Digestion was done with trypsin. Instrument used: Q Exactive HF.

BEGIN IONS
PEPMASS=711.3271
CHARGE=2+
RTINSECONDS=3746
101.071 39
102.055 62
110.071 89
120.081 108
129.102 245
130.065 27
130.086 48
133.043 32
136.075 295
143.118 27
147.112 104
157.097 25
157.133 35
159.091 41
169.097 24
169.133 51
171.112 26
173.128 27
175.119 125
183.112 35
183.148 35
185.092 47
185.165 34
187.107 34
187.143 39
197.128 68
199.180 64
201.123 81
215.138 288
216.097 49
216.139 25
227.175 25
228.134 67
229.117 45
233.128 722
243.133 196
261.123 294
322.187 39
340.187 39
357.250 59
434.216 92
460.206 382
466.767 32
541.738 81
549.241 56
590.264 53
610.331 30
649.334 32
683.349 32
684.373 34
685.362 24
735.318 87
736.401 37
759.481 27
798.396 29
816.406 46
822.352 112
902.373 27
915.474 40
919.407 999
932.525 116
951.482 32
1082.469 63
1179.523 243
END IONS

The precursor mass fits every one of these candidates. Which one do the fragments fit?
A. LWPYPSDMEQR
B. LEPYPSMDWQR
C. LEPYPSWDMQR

Choice C, LEPYPSWDMQR. Count the b and y ions that match: 1 for A, 11 for B and 13 for C.

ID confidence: secure
Identified fragments: 919.41 y7 | 233.13 int(PY-CO) | 460.21 y7++ | 136.08 immonium Y | 261.12 int(PY) | 215.14 a2 | 1179.52 y9 | 243.13 b2 | 175.12 y1 | 822.35 y6 | 434.22 y3 | 735.32 y5 | 541.74 y8++ | 1082.47 y8 | 102.06 immonium E | 549.24 y4 | 590.26 y9++ | 185.09 int(PS) | 159.09 immonium W | 340.19 b3 | 101.07 immonium Q | 902.37 y7-NH3 | 157.10 int(PS-CO)